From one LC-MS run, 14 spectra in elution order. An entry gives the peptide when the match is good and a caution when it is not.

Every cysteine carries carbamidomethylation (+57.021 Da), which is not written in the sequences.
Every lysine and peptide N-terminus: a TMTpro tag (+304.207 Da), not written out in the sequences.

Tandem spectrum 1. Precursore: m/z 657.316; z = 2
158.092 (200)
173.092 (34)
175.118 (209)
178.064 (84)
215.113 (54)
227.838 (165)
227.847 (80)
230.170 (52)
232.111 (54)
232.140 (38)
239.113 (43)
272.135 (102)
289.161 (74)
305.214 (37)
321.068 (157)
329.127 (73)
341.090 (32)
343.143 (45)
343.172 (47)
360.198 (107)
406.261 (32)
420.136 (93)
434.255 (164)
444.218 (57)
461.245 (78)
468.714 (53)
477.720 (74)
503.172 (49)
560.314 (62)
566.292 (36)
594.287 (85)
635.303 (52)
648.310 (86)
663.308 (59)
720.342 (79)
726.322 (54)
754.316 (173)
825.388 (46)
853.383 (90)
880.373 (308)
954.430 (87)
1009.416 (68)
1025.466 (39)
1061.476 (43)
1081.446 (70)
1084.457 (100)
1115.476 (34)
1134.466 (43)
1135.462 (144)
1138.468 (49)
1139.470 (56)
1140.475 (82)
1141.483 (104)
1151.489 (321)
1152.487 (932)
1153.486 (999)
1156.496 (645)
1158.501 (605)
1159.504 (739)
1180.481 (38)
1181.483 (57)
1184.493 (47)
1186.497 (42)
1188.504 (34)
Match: ECCVTAGGR 99%
Share of listed intensity explained: 28%
Annotated peaks: {"158.09": "y1-NH3", "175.12": "y1", "215.11": "y2-NH3", "232.14": "y2", "272.14": "y3-NH3", "289.16": "y3", "305.21": "cleaved tag", "343.17": "y4-NH3", "360.20": "y4", "406.26": "a1", "420.14": "int CCV", "434.26": "b1", "444.22": "y5-NH3", "461.25": "y5", "560.31": "y6", "566.29": "a2", "594.29": "b2", "648.31": "precursor-H2O++", "720.34": "y7", "726.32": "a3", "754.32": "b3", "825.39": "a4", "853.38": "b4", "880.37": "y8", "954.43": "b5", "1025.47": "b6"}

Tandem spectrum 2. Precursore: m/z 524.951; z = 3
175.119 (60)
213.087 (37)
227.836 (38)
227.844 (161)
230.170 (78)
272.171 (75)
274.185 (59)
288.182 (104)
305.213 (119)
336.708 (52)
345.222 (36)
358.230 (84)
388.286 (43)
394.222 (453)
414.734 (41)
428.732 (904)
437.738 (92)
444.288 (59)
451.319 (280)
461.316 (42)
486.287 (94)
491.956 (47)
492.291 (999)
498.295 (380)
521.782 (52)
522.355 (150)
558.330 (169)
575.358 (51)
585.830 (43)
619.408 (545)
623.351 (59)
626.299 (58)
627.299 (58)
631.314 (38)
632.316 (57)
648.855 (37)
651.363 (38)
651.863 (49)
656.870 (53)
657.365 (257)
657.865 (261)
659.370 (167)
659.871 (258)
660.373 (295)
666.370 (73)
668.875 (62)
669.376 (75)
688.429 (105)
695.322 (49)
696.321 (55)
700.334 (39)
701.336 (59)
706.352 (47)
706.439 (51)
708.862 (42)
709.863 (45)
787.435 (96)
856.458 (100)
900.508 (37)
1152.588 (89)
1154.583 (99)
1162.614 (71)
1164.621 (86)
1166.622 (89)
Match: RNPDS(ph)PAK 99%
Share of listed intensity explained: 50%
Annotated peaks: {"213.09": "int PD", "288.18": "b2++", "305.21": "cleaved tag", "336.71": "b3++", "394.22": "b4++", "428.73": "b5-H3PO4++", "451.32": "y1", "461.32": "b1", "492.29": "precursor-H3PO4+++", "522.36": "y2", "558.33": "b2-NH3", "575.36": "b2", "619.41": "y3", "688.43": "y4-H3PO4", "787.44": "b4", "856.46": "b5-H3PO4", "900.51": "y6-H3PO4"}

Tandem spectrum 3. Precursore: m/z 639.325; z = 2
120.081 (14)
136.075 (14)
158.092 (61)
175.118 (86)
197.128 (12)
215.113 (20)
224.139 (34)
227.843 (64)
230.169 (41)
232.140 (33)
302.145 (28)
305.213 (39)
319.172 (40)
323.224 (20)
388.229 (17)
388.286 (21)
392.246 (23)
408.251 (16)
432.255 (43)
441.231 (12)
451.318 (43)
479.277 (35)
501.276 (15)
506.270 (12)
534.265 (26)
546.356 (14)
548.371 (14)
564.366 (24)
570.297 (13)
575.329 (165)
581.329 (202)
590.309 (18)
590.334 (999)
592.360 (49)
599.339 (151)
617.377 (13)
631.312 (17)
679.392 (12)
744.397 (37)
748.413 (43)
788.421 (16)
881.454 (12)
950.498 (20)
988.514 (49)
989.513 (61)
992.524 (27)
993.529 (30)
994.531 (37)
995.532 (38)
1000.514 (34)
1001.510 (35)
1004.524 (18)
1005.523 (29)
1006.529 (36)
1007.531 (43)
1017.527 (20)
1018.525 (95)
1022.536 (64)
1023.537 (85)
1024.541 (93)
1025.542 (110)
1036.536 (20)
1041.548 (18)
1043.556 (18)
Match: SSISS(ph)ISGR 98%
Share of listed intensity explained: 44%
Annotated peaks: {"158.09": "y1-NH3", "175.12": "y1", "215.11": "y2-NH3", "232.14": "y2", "302.15": "y3-NH3", "305.21": "cleaved tag", "319.17": "y3", "392.25": "b1", "432.26": "y4", "479.28": "b2", "501.28": "y5-H3PO4", "564.37": "a3", "590.33": "precursor-H3PO4++", "592.36": "b3", "679.39": "b4", "748.41": "b5-H3PO4", "788.42": "y8-H3PO4"}

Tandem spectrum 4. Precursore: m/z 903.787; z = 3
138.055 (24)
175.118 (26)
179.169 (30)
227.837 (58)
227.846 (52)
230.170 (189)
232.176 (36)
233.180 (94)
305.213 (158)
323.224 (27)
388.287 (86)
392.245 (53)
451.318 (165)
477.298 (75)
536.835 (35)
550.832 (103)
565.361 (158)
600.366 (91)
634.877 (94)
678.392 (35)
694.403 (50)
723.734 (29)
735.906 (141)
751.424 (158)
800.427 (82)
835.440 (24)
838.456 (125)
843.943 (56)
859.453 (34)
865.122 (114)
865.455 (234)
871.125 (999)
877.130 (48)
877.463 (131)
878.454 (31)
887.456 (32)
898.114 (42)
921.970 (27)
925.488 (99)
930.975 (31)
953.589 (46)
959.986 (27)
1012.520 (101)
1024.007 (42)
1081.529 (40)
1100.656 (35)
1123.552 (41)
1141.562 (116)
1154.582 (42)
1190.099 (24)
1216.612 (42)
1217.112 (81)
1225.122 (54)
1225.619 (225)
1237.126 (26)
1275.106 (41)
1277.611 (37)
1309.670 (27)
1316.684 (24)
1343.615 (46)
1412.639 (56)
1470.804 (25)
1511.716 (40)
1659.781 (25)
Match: SKEFVS(ph)SDESSSGENK 98%
Share of listed intensity explained: 62%
Annotated peaks: {"305.21": "cleaved tag", "392.25": "b1", "451.32": "y1", "477.30": "b3++", "550.83": "b4++", "565.36": "y2", "600.37": "b5++", "634.88": "b6-H3PO4++", "678.39": "b7-H3PO4++", "694.40": "y3", "735.91": "b8-H3PO4++", "751.42": "y4", "800.43": "b9-H3PO4++", "838.46": "y5", "843.94": "b10-H3PO4++", "871.13": "precursor-H3PO4+++", "887.46": "b11-H3PO4++", "898.11": "precursor-NH3+++", "925.49": "y6", "930.98": "b12-H3PO4++", "953.59": "b3", "1012.52": "y7", "1024.01": "b14-H3PO4++", "1100.66": "b4", "1123.55": "y8-H2O", "1141.56": "y8", "1343.62": "y10", "1412.64": "y11-H3PO4", "1470.80": "b8-H3PO4", "1511.72": "y12-H3PO4"}

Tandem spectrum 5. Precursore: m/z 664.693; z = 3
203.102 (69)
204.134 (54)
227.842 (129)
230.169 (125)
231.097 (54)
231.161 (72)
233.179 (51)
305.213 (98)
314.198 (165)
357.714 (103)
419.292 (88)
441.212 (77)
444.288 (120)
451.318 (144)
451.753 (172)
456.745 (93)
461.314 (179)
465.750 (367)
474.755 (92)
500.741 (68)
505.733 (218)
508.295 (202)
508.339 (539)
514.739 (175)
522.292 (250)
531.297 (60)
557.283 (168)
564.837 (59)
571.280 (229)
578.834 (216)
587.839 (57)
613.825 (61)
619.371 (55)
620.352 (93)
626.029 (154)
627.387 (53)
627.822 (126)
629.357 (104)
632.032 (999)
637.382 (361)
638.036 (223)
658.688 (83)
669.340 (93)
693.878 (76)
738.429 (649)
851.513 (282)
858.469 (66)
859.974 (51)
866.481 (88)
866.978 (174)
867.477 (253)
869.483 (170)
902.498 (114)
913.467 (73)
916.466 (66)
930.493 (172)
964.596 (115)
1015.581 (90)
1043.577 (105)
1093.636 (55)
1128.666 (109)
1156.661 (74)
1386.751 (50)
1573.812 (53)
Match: RPS(ph)SSEIITEGK 95%
Share of listed intensity explained: 66%
Annotated peaks: {"203.10": "int TE-CO", "231.10": "int TE", "231.16": "b1++", "305.21": "cleaved tag", "314.20": "b3-H3PO4++", "357.71": "b4-H3PO4++", "441.21": "b5-H2O++", "451.32": "y1", "461.31": "b1", "465.75": "b6-H3PO4++", "505.73": "b6-H2O++", "508.34": "y2", "514.74": "b6++", "522.29": "b7-H3PO4++", "571.28": "b7++", "578.83": "b8-H3PO4++", "619.37": "y3-H2O", "620.35": "y3-NH3", "627.39": "b3-H3PO4", "627.82": "b8++", "629.36": "b9-H3PO4++", "632.03": "precursor-H3PO4+++", "637.38": "y3", "658.69": "precursor-H2O+++", "669.34": "b9-H2O++", "693.88": "b10-H3PO4++", "738.43": "y4", "851.51": "y5", "930.49": "b6-H3PO4", "964.60": "y6", "1043.58": "b7-H3PO4", "1093.64": "y7", "1156.66": "b8-H3PO4", "1386.75": "b10-H3PO4"}

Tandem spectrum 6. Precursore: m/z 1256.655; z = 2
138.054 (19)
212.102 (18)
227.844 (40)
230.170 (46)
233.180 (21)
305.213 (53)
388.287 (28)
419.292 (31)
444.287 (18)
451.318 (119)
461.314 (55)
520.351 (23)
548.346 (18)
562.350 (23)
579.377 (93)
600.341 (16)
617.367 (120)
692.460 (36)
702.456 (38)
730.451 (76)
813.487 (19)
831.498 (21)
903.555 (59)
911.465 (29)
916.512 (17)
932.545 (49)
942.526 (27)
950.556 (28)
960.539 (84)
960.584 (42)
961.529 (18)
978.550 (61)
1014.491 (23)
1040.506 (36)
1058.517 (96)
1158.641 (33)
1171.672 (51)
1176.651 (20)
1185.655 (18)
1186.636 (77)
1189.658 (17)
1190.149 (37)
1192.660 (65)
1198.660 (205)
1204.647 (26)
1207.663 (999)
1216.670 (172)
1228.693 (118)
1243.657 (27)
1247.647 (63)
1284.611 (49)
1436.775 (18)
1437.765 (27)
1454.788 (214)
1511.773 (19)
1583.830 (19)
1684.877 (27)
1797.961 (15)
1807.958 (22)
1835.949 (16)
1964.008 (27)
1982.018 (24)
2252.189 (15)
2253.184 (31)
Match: RSS(ph)ITEPEGPNGPNIQK 95%; else RS(ph)SITEPEGPNGPNIQK 5%
The fragments leave the site open.
Share of listed intensity explained: 70%
Annotated peaks under the best match: {"212.10": "int PN", "305.21": "cleaved tag", "451.32": "y1", "461.31": "b1", "520.35": "a2", "548.35": "b2", "562.35": "y2-NH3", "579.38": "y2", "617.37": "b3-H3PO4", "692.46": "y3", "730.45": "b4-H3PO4", "831.50": "b5-H3PO4", "903.56": "y5", "911.47": "b5-H2O", "960.54": "b6-H3PO4", "960.58": "y6", "1040.51": "b6-H2O", "1058.52": "b6", "1171.67": "y8", "1186.64": "b8-H3PO4", "1207.66": "precursor-H3PO4++", "1228.69": "y9", "1243.66": "b9-H3PO4", "1247.65": "precursor-H2O++", "1284.61": "b8", "1436.78": "y11-H2O", "1437.77": "y11-NH3", "1454.79": "y11", "1511.77": "b12-H3PO4", "1583.83": "y12", "1684.88": "y13", "1797.96": "y14", "1835.95": "b15-H3PO4", "1964.01": "b16-H3PO4"}

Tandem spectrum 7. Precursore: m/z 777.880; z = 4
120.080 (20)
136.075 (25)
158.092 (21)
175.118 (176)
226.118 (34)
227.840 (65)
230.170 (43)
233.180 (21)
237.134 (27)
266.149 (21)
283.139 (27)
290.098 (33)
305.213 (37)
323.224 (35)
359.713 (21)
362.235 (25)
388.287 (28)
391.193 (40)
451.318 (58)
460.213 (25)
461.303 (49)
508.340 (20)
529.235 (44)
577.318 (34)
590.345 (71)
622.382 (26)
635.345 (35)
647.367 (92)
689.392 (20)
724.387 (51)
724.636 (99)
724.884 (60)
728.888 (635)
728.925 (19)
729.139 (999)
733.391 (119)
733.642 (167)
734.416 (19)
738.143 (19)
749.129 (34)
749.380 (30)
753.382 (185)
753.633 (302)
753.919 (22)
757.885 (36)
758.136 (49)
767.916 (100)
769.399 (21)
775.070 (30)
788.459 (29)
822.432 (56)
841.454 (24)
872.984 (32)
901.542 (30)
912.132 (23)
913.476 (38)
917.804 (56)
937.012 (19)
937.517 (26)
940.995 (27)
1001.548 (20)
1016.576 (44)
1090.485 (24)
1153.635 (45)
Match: GVEGPQGSPRPPAPIQQLNRS(ph)S(ph)SER 90%; else GVEGPQGSPRPPAPIQQLNRS(ph)SS(ph)ER 5%
The fragments leave the site open.
Share of listed intensity explained: 26%
Annotated peaks under the best match: {"158.09": "y1-NH3", "175.12": "y1", "305.21": "cleaved tag", "362.24": "b1", "391.19": "y3", "460.21": "y4-H3PO4", "461.30": "b2", "590.35": "b3", "635.35": "b10++", "647.37": "b4", "753.38": "precursor-H3PO4++++", "753.63": "precursor-H3PO4++++ M+1", "767.92": "b13++", "872.98": "b15++", "937.01": "b16++", "937.52": "b16++ M+1"}

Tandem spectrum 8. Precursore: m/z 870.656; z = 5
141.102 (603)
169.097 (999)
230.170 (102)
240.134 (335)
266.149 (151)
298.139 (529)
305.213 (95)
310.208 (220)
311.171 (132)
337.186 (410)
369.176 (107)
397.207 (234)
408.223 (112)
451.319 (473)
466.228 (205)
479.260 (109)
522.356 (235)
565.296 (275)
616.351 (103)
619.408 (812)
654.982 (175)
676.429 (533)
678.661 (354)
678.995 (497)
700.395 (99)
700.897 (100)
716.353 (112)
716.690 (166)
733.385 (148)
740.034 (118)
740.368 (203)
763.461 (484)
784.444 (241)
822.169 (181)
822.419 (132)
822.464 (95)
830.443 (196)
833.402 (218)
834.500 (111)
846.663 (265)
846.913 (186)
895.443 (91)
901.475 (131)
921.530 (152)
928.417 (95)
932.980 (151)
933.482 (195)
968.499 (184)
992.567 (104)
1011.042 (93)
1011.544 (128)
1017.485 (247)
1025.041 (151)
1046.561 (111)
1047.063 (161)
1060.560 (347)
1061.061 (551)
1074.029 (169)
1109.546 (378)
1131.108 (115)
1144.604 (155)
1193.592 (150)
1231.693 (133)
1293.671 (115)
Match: RAS(ph)NDQRPQEVPAEALAPAPAEVPAPAPAAASASGPAK 90%
Share of listed intensity explained: 86%
Annotated peaks: {"141.10": "int PA-CO", "169.10": "int PA", "240.13": "int APA", "266.15": "int PAP", "298.14": "int PAE", "305.21": "cleaved tag", "310.21": "y3++", "311.17": "int APAA", "337.19": "int APAP", "369.18": "int PAEA", "397.21": "int EVPA", "408.22": "int PAPAA", "451.32": "y1", "466.23": "int PAPAE", "479.26": "int PAPAAA", "522.36": "y2", "565.30": "int PAPAEV", "616.35": "y11++", "619.41": "y3", "654.98": "b14+++", "676.43": "y4", "678.66": "b15+++", "679.00": "b15+++ M+1", "700.40": "y13++", "700.90": "y13++ M+1", "716.35": "b16+++", "716.69": "b16+++ M+1", "740.03": "b17+++", "740.37": "b17+++ M+1", "763.46": "y5", "784.44": "y15++", "830.44": "b5-H3PO4", "833.40": "b11++", "834.50": "y6", "921.53": "y7", "928.42": "b5", "932.98": "b14-H3PO4++", "933.48": "b14-H3PO4++ M+1", "968.50": "b15-H3PO4++", "992.57": "y8", "1017.49": "b15++", "1025.04": "b16-H3PO4++", "1060.56": "b17-H3PO4++", "1061.06": "b17-H3PO4++ M+1", "1074.03": "b16++", "1109.55": "b17++", "1144.60": "b19-H3PO4++", "1193.59": "b19++", "1231.69": "y11"}

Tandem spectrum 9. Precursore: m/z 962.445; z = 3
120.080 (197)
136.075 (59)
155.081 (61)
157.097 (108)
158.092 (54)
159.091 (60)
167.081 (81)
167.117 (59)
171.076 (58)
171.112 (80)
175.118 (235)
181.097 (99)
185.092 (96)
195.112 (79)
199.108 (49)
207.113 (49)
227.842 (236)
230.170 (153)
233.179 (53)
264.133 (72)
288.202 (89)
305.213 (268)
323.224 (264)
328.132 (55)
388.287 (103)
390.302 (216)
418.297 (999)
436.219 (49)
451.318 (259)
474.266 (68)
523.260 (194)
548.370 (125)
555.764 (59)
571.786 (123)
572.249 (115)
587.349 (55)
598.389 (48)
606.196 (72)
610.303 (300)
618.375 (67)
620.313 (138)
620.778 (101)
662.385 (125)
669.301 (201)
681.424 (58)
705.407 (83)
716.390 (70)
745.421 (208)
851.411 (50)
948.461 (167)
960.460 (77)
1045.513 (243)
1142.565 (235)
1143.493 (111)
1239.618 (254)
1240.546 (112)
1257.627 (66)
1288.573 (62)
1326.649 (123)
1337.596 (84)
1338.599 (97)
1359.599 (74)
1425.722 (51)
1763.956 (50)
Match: IPM(ox)T(ph)PTSSFVSPPPPTAS(ph)PHSNR 60%; else IPM(ox)TPTS(ph)SFVSPPPPTAS(ph)PHSNR 10%; else IPM(ox)TPT(ph)SSFVSPPPPTAS(ph)PHSNR 5%; else IPM(ox)TPTSS(ph)FVSPPPPTAS(ph)PHSNR 5%
The fragments leave the site open.
Annotated peaks under the best match: {"120.08": "imm(F)", "157.10": "int SP-CO", "158.09": "y1-NH3", "167.08": "int SP-H2O", "167.12": "int PP-CO", "171.11": "int PT-CO", "175.12": "y1", "181.10": "int PT-H2O", "185.09": "int SP", "195.11": "int PP", "199.11": "int PT", "305.21": "cleaved tag", "390.30": "a1", "418.30": "b1", "523.26": "y10-H3PO4++", "571.79": "y11-H3PO4++", "572.25": "y10++", "598.39": "b3-CH4SO", "610.30": "y5", "620.31": "y12-H3PO4++", "620.78": "y11++", "662.39": "b3", "669.30": "y12++", "745.42": "b4-H3PO4", "851.41": "y8-H3PO4", "948.46": "y9-H3PO4", "1045.51": "y10-H3PO4", "1142.57": "y11-H3PO4", "1143.49": "y10", "1239.62": "y12-H3PO4", "1240.55": "y11", "1326.65": "y13-H3PO4", "1337.60": "y12", "1338.60": "y12 M+1", "1425.72": "y14-H3PO4"}

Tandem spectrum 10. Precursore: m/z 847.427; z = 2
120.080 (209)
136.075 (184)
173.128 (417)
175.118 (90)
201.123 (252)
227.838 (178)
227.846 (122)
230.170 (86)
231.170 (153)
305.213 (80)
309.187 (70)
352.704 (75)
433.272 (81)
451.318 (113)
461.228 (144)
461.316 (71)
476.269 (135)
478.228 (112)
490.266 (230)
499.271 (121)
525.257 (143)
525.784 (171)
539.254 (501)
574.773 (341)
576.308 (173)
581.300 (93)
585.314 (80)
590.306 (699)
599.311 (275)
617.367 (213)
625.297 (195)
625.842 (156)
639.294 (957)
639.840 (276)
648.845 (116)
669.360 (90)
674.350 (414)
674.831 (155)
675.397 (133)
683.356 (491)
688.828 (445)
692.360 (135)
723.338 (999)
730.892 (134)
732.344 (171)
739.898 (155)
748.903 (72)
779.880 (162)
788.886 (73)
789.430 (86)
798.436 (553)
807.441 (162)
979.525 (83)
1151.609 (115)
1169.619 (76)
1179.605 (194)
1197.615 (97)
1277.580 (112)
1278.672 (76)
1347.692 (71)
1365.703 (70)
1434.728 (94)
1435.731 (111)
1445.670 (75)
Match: RSSS(ph)FQAEVSLV 65%; else RSS(ph)SFQAEVSLV 20%; else RS(ph)SSFQAEVSLV 15%
The fragments leave the site open.
Annotated peaks under the best match: {"120.08": "imm(F)", "173.13": "int SL-CO", "201.12": "int SL", "231.17": "y2", "305.21": "cleaved tag", "461.32": "b1", "490.27": "b6-H3PO4++", "525.78": "b7-H3PO4++", "539.25": "b6++", "574.77": "b7++", "590.31": "b8-H3PO4++", "617.37": "b3-H2O", "639.29": "b8++", "639.84": "b9-H3PO4++", "683.36": "b10-H3PO4++", "688.83": "b9++", "723.34": "b10-H2O++", "732.34": "b10++", "739.90": "b11-H3PO4++", "779.88": "b11-H2O++", "788.89": "b11++", "798.44": "precursor-H3PO4++", "979.53": "b6-H3PO4", "1179.61": "b8-H3PO4", "1277.58": "b8", "1278.67": "b9-H3PO4", "1365.70": "b10-H3PO4", "1445.67": "b10-H2O"}

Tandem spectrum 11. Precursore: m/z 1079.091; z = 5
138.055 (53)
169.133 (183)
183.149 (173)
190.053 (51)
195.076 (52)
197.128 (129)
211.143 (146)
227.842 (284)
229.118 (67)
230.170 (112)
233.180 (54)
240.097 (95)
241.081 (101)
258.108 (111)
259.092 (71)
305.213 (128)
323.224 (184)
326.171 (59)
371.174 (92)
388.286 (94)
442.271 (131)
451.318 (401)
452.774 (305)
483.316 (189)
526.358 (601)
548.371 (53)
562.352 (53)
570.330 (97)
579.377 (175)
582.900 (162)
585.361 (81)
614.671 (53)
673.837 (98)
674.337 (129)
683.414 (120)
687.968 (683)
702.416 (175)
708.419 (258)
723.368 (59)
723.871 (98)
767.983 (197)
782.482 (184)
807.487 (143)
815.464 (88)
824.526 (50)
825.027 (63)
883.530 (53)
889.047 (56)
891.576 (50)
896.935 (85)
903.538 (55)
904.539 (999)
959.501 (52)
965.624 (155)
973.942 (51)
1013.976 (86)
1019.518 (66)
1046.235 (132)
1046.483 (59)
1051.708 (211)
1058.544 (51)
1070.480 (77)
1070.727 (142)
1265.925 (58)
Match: HQIVTM(ox)SNDVSEEES(ph)EEEEEDS(ph)DEEEVELCPILPAKK 35%; else HQIVTM(ox)SNDVS(ph)EEESEEEEEDS(ph)DEEEVELCPILPAKK 25%; else HQIVTM(ox)SNDVS(ph)EEES(ph)EEEEEDSDEEEVELCPILPAKK 25%
The fragments leave the site open.
Annotated peaks under the best match: {"305.21": "cleaved tag", "371.17": "int LCP", "442.27": "b1", "451.32": "y1", "526.36": "y4++", "570.33": "b2", "582.90": "y5++", "673.84": "b9++", "674.34": "b9++ M+1", "683.41": "b3", "687.97": "y7++", "723.37": "b10++", "723.87": "b10++ M+1", "767.98": "y8++", "782.48": "b4", "824.53": "y9++", "825.03": "y9++ M+1", "883.53": "b5", "889.05": "y10++", "1051.71": "y4"}

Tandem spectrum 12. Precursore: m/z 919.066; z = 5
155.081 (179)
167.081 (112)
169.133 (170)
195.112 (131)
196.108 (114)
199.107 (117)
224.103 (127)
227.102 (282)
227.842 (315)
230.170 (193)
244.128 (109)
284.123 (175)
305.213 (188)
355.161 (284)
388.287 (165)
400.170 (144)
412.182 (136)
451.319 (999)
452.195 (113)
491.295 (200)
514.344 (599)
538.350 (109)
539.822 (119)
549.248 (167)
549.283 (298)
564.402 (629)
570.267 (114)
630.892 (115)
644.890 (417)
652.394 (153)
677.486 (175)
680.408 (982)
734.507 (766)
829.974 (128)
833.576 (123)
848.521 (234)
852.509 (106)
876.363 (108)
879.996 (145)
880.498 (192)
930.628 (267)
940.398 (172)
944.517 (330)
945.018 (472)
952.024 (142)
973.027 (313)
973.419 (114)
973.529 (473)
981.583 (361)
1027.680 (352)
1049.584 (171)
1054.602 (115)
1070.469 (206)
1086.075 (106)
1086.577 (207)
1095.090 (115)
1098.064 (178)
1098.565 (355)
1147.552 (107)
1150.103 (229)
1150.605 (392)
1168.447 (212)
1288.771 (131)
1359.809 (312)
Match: EDKPPLAPSGGTEGPEQPPPPCPSQT(ph)GS(ph)PPVGLIK 45%; else EDKPPLAPSGGTEGPEQPPPPCPS(ph)QTGS(ph)PPVGLIK 40%; else EDKPPLAPSGGTEGPEQPPPPCPS(ph)QT(ph)GSPPVGLIK 15%
The fragments leave the site open.
Annotated peaks under the best match: {"155.08": "int GP", "195.11": "int PP", "199.11": "int PE-CO", "227.10": "int PE", "284.12": "int EGP", "305.21": "cleaved tag", "355.16": "int PEQ", "412.18": "int GPEQ", "451.32": "y1", "452.20": "int PPPC", "491.30": "b3++", "514.34": "y7++", "539.82": "b4++", "549.25": "int PPPPC", "549.28": "b2", "564.40": "y2", "644.89": "b6++", "677.49": "y3", "680.41": "b7++", "734.51": "y4", "833.58": "y5", "880.00": "b12++", "880.50": "b12++ M+1", "930.63": "y6", "944.52": "b13++", "945.02": "b13++ M+1", "973.03": "b14++", "973.53": "b14++ M+1", "981.58": "b3", "1027.68": "y7", "1086.08": "b16++", "1086.58": "b16++ M+1", "1098.06": "y18-H3PO4++", "1098.57": "y18-H3PO4++ M+1", "1150.10": "b17++", "1150.61": "b17++ M+1", "1288.77": "b6", "1359.81": "b7"}

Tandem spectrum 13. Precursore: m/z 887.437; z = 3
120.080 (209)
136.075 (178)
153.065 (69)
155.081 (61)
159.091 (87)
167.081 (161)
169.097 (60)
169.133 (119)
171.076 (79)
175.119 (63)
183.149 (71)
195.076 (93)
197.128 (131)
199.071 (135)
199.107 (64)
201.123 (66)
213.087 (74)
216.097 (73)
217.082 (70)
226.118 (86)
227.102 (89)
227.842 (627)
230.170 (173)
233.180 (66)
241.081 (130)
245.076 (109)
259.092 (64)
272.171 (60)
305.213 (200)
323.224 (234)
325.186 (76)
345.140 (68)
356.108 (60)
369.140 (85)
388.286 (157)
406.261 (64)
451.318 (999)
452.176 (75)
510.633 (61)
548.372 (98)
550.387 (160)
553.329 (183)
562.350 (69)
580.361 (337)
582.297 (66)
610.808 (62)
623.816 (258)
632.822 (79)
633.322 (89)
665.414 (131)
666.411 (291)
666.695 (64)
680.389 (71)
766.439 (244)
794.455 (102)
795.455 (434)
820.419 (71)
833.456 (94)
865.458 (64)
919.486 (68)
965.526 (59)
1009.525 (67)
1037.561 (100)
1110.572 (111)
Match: TFLETS(ph)TDTAVTNEWEK 45%; else TFLET(ph)STDTAVTNEWEK 30%; else TFLETSTDT(ph)AVTNEWEK 10%; else TFLETST(ph)DTAVTNEWEK 10%
The fragments leave the site open.
Annotated peaks under the best match: {"120.08": "imm(F)", "159.09": "imm(W)", "305.21": "cleaved tag", "345.14": "int TNE", "406.26": "b1", "451.32": "y1", "553.33": "b2", "562.35": "y2-H2O", "580.36": "y2", "666.41": "b3", "766.44": "y3", "795.46": "b4", "965.53": "b6-H3PO4", "1009.53": "y5", "1110.57": "y6"}

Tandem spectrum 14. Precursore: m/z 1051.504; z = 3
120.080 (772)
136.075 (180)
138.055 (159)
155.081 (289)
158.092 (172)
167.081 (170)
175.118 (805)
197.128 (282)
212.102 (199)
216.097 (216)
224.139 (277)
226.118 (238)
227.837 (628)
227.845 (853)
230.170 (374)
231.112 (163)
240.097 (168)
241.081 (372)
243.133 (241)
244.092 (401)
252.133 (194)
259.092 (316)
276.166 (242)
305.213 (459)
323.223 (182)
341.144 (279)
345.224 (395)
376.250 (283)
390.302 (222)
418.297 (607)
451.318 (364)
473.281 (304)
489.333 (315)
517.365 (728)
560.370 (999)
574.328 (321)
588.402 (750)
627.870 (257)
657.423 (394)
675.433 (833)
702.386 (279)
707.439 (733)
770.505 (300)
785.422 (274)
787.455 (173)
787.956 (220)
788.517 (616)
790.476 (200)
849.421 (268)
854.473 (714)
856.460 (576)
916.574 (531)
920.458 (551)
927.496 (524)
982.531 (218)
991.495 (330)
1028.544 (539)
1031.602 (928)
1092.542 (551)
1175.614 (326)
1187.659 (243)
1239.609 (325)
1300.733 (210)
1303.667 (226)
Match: LVASLQDS(ph)SLEEEQFTAAM(ox)QTQGLR 50%; else LVASLQDSS(ph)LEEEQFTAAM(ox)QTQGLR 50%
The fragments leave the site open.
Annotated peaks under the best match: {"120.08": "imm(F)", "158.09": "y1-NH3", "175.12": "y1", "216.10": "int QD-CO", "241.08": "int EE-H2O", "243.13": "int LE", "244.09": "int QD", "259.09": "int EE", "305.21": "cleaved tag", "345.22": "y3", "390.30": "a1", "418.30": "b1", "473.28": "y4", "517.37": "b2", "574.33": "y5", "588.40": "b3", "657.42": "b4-H2O", "675.43": "b4", "702.39": "y6", "770.51": "b5-H2O", "785.42": "y7-CH4SO", "788.52": "b5", "849.42": "y7", "856.46": "y8-CH4SO", "916.57": "b6", "920.46": "y8", "927.50": "y9-CH4SO", "991.50": "y9", "1028.54": "y10-CH4SO", "1031.60": "b7", "1092.54": "y10", "1175.61": "y11-CH4SO", "1187.66": "b9-H3PO4", "1239.61": "y11", "1300.73": "b10-H3PO4", "1303.67": "y12-CH4SO"}

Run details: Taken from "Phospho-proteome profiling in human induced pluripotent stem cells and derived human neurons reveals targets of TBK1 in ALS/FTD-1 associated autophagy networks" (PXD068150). Biological source: Homo sapiens. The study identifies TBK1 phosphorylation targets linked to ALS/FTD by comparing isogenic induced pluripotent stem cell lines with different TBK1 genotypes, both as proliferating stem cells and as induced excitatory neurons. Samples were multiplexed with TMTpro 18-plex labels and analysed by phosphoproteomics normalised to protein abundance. Enzymatic digestion was performed using trypsin. Dissociation method: HCD.